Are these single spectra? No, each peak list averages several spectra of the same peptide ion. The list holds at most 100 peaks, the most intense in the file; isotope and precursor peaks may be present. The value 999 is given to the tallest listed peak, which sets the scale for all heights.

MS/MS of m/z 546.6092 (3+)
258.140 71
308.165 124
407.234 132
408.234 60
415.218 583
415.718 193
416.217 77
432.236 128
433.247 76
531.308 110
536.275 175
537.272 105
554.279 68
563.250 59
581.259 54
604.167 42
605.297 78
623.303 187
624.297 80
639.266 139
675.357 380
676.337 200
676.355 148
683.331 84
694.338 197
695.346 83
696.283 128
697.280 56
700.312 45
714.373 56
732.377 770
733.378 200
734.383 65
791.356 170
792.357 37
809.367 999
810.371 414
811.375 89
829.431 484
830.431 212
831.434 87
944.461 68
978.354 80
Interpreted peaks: 432.236 = y4, 531.308 = y5 +V, 675.357 = y7 +GS, 732.377 = y8 +G, 829.431 = y9 +P, 415.218 = y9++, 944.461 = y10 +D, 308.165 = b3 +IGH, 407.234 = b4 +V, 536.275 = b5 +E, 623.303 = b6 +S, 694.338 = b7 +A, 809.367 = b8 +D, 258.140 = y2-H2O, 714.373 = y8-H2O, 605.297 = b6-H2O, 676.337 = b7-H2O, 791.356 = b8-H2O, 408.234 = b4 M+1, 415.718 = y9++ M+1, 416.217 = y9++ M+2, 537.272 = b5 M+1, 624.297 = b6 M+1, 676.355 = y7 M+1, 695.346 = b7 M+1, 733.378 = y8 M+1, 734.383 = y8 M+2, 792.357 = b8-H2O M+1, 810.371 = b8 M+1, 811.375 = b8 M+2, 830.431 = y9 M+1, 831.434 = y9 M+2
Possible peptides:
1) IGHVESADPGGSVGVEK | almost certain
PTMs: none; Share of listed intensity explained: 89%; Bond coverage: 10 of 16

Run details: The biological source of the sample is Zea mays. Precursor fragmentation: CID.